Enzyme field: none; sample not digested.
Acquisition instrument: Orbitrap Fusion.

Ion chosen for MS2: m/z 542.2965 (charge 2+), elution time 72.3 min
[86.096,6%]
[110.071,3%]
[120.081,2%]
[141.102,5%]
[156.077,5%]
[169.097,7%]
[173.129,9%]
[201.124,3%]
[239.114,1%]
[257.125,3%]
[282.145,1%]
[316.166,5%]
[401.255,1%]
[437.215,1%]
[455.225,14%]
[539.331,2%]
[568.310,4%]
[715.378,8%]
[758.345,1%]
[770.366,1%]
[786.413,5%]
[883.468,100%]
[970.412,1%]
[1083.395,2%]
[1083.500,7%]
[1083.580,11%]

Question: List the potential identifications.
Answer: SLPAFLPTTH
Confidence: 0.99
Other candidates: nothing close

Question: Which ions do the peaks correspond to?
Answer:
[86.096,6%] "imm L/I"
[110.071,3%] "imm H"
[120.081,2%] "imm F"
[141.102,5%] "int. PA-CO"
[156.077,5%] "y(1)"
[169.097,7%] "int. PA"
[173.129,9%] "a(2)"
[201.124,3%] "b(2)"
[239.114,1%] "y(2)-H2O"
[257.125,3%] "y(2)"
[282.145,1%] "?"
[316.166,5%] "int. PAF"
[401.255,1%] "?"
[437.215,1%] "y(4)-H2O"
[455.225,14%] "y(4)"
[539.331,2%] "?"
[568.310,4%] "y(5)"
[715.378,8%] "y(6)"
[758.345,1%] "?"
[770.366,1%] "?"
[786.413,5%] "y(7)"
[883.468,100%] "y(8)"
[970.412,1%] "?"
[1083.395,2%] "?"
[1083.500,7%] "?"
[1083.580,11%] "p"

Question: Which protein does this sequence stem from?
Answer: Tensin-1 (TNS1, Q9HBL0), residues 943 to 952.

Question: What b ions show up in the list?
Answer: b2.

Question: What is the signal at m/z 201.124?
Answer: Assignment for m/z 201.124: b(2), i.e. the first 2 residues (SL), charge 1+.